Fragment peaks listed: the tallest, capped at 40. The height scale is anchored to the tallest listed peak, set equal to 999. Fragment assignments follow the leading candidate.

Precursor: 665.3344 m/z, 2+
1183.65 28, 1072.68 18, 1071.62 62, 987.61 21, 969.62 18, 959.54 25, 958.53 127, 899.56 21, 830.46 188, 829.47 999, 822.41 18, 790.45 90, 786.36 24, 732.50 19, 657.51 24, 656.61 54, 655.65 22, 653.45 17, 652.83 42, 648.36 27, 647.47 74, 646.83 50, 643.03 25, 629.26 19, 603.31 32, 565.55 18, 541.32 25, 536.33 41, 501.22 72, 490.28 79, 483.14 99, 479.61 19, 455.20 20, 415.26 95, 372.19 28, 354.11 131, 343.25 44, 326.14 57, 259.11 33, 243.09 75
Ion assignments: [(343.25, "y3 +PVK"), (490.28, "y4 +M[Oxidation]"), (603.31, "y5 +I"), (829.47, "y7 +PE"), (415.26, "y7++"), (958.53, "y8 +E"), (1071.62, "y9 +I"), (536.33, "y9++"), (259.11, "b2 +EE"), (372.19, "b3 +I"), (501.22, "b4 +E"), (987.61, "b8"), (326.14, "y3-NH3"), (354.11, "b3-H2O"), (483.14, "b4-H2O"), (822.41, "b7-H2O"), (830.46, "y7 13C"), (1072.68, "y9 13C")]
Potential peptides:
- EEIEPEIM[Oxidation]PVK	high, 99%
PTMs: oxidation on M8; Molecular formula: C58H96N12O21S; Explained intensity: 74%; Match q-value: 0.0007; Protein match: Aspartate-semialdehyde dehydrogenase (asd, Q04797); Taxon: Bacillus subtilis; Measured neutral mass: 1328.654 Da

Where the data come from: Sample origin: Bacillus subtilis subsp. subtilis str. 168. It compares small protein enrichment on small-pore solid phase material, alternative proteases to trypsin (Lys-C, Arg-C, chymotrypsin) and a proteogenomic search database, and applies the protocol to cells grown under 14 conditions. Digestion of the proteins employed trypsin. These are CID spectra. The fragment scans are low resolution (about ±0.5 m/z).